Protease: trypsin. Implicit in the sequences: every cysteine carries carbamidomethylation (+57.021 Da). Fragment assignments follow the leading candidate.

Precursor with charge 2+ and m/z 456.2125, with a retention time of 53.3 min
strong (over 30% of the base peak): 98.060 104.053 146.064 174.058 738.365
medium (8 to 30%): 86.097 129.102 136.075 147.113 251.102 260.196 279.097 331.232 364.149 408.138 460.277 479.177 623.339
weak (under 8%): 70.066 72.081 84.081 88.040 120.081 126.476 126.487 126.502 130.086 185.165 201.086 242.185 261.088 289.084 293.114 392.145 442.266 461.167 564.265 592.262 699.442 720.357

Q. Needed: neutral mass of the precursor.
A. 910.410 Da, obtained as 2 × (m/z − 1.00728).

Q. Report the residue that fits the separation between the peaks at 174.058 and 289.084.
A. Here the gap is 115.026, a match for aspartate (D) with its residue mass of 115.027.

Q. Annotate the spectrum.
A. 147.11 is y1 +K; 260.20 is y2 +L; 331.23 is y3 +A; 460.28 is y4 +E; 623.34 is y5 +Y; 738.37 is y6 +D; 174.06 is b1 +[Acetyl]-M; 289.08 is b2 +D; 129.10 is y1-H2O; 130.09 is y1-NH3; 242.19 is y2-H2O; 442.27 is y4-H2O; 720.36 is y6-H2O; 146.06 is a1; 261.09 is a2; 201.09 is int EA; 251.10 is int DY-CO; 279.10 is int DY; 293.11 is int YE; 364.15 is int YEA; 408.14 is int DYE; 479.18 is int DYEA; 84.08 is K-NH3 immonium; 86.10 is L/I immonium; 88.04 is D immonium; 104.05 is M immonium; 136.08 is Y immonium

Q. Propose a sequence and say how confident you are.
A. {"[Acetyl]-MDYEALK": 0.99}

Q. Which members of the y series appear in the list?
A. y1, y2, y3, y4, y5 and y6.

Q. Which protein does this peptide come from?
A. Protein transport protein SEC23 (SMACR_04008, A0A8S8ZPE0), residues 1 to 7.

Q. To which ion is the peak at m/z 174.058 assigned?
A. Peak at m/z 174.058, assigned b1: the first residue (M), charge 1+.